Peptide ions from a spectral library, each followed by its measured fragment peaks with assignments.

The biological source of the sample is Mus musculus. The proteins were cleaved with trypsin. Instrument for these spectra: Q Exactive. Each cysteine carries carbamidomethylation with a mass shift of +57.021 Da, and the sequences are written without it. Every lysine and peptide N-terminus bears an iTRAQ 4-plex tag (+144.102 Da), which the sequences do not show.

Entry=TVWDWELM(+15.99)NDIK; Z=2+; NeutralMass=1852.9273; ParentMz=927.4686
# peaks
101.071  54
110.071  345
120.081  227
127.086  48
129.066  58
130.065  57
133.043  55
136.076  432
138.055  106
141.102  56
145.108  463 tag ion
145.114  48
155.081  82
158.092  69
159.092  208 Imm-W
163.118  178
167.081  59
168.065  47
169.097  87
169.133  53
171.112  97
173.128  49
175.119  235
181.097  96
183.112  50
183.149  72
184.108  49
185.091  75
197.128  59
199.107  77
201.123  49
202.130  154
204.087  50
210.087  77
211.144  92
212.102  94
216.098  48
218.161  178 a1+
226.118  97
228.183  149
230.197  50
235.118  75
238.082  116
246.157  380 b1+
246.193  72
258.192  114
273.204  108 y1-H2O+
274.152  79
287.219  51
291.215  999 y1+
297.155  90
301.198  149
302.114  50
315.215  83
317.230  65 a2+
345.226  209 b2+
357.260  62
362.252  49
363.202  49
385.150  60
388.267  107
390.283  103
396.226  51
404.299  682 y2+
405.257  94
410.226  61
412.182  55
414.285  76
415.242  296
426.724  52
428.271  61
444.257  69
470.346  100
485.321  54
488.257  87
500.332  65
503.310  63 a3+
511.252  61
518.310  49
519.325  84 y3+
528.325  124
531.305  60 b3+
532.281  52
533.316  139
560.302  125
587.327  78
633.369  48 y4+
646.333  392 b4+
680.384  136
701.393  61
716.404  111 y5-CH4SO+
724.382  64
780.430  64
829.493  102 y6-CH4SO+
832.411  82 b5+
843.418  55
852.442  83
871.465  49
961.455  65 b6+
1144.608  104 y8-CH4SO+
//
Confidence in the match: secure, 99%